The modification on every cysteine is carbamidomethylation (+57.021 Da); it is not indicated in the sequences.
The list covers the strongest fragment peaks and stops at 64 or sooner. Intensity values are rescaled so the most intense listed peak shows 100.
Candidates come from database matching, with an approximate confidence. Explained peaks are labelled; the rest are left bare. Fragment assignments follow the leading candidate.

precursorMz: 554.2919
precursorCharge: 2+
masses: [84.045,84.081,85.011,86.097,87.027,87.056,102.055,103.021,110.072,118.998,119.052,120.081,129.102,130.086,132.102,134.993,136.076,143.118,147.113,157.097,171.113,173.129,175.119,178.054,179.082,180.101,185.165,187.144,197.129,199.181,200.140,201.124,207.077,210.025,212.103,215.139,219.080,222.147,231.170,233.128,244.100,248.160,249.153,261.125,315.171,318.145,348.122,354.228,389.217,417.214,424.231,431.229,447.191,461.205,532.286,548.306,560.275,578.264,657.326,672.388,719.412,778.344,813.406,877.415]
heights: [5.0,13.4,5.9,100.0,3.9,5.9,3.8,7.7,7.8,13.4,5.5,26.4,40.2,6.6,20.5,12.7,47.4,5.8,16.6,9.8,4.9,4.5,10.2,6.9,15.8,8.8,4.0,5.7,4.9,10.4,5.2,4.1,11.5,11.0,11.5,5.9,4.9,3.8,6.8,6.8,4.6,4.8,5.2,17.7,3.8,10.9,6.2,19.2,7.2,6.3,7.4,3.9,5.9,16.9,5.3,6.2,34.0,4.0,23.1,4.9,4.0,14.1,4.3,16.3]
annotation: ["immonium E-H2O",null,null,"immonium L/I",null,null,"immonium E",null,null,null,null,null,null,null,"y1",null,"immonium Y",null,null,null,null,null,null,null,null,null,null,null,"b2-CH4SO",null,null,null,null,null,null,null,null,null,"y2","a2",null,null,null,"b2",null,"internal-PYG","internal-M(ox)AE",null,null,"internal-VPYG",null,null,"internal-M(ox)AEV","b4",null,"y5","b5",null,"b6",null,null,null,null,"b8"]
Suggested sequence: LM(ox)AEVPYGVL
Assignment confidence: 99%
Calculated mass: 1106.5682 Da | Mass error: +1.0 ppm | Matched intensity: 46% | Observed mass: 1106.569 Da | Cleavage: one end was not made by the enzyme

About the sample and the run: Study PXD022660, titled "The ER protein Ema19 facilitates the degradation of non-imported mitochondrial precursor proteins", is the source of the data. The study's record names Chlamydomonas reinhardtii and Saccharomyces cerevisiae. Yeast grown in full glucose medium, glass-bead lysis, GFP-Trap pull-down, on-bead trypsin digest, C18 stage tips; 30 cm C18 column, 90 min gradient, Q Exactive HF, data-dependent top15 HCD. Recorded for this sample: material: cell lysate; medium: full medium with 2% glucose; extract: GFP-Trap co-immunoprecipitation, on-bead tryptic digest. The peptides result from digestion with trypsin. The instrument was Q Exactive HF. These are deconvoluted peaks, so an ion of higher charge, the precursor included, can appear at its 1+ m/z.